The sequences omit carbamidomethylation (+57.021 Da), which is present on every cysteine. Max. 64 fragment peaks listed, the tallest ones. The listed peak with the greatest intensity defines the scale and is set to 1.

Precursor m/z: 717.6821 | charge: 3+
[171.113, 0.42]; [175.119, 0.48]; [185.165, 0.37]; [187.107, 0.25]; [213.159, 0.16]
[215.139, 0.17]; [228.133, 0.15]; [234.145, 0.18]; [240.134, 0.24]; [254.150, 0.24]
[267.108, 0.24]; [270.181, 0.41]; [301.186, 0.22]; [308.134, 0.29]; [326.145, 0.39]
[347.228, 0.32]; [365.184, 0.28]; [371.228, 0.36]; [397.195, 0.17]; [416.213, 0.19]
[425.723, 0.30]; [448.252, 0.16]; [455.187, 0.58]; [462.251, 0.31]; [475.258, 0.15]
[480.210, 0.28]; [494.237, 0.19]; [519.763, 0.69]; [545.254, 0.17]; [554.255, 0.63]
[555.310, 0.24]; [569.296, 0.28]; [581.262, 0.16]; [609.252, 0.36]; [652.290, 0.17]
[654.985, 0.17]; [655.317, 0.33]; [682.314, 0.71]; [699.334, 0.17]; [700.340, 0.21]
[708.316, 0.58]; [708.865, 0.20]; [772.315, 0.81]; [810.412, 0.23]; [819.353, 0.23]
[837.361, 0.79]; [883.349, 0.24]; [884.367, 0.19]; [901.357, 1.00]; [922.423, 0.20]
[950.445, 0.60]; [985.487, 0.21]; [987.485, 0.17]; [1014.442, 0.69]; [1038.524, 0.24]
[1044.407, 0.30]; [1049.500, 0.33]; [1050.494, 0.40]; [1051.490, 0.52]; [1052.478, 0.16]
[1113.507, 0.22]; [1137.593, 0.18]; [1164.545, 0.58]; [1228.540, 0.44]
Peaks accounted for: 365.184 is y3+ +M(ox)AK | 480.210 is y4+ +D | 609.252 is y5+ +E | 772.315 is y6+ +Y | 901.357 is y7+ +E | 1014.442 is y8+ +I | 1113.507 is y9+ +V | 1228.540 is y10+ +D | 654.985 is y16+++ | 326.145 is b3+ +TSH | 455.187 is b4+ +E | 554.255 is b5+ +V | 682.314 is b6+ +Q | 810.412 is b7+ +K | 462.251 is b8++ +I | 1038.524 is b9+ +D | 519.763 is b9++ | 1137.593 is b10+ +V | 569.296 is b10++ | 301.186 is y3-CH4SO+ | 416.213 is y4-CH4SO+ | 545.254 is y5-CH4SO+ | 708.316 is y6-CH4SO+ | 837.361 is y7-CH4SO+ | 883.349 is y7-H2O+ | 950.445 is y8-CH4SO+ | 1164.545 is y10-CH4SO+ | 308.134 is b3-H2O+ | 397.195 is b7-NH3++ | 185.165 is internal VI-CO | 213.159 is internal VI | 228.133 is internal VQ | 267.108 is internal HE | 494.237 is internal HEVQ | 655.317 is y16+++ isotope
Putative peptide: TSHEVQKIDVIEYEDM(ox)AK (confident)
Mods: oxidation on M16; Monoisotopic mass: 2150.0202 Da; Mass error: +2.0 ppm; Order taken from the database: T1-S2, M16-K18

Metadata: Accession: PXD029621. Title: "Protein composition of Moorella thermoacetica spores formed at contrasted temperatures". Sample source (organism): Moorella thermoacetica ATCC 39073. Sample conditions: strain: ATCC 39073; material: spores; treatment: sporulation at 55 °C; medium: meat liver agar; extract: total spore protein extract. Digested with trypsin. Setup: Exactive Plus, HCD.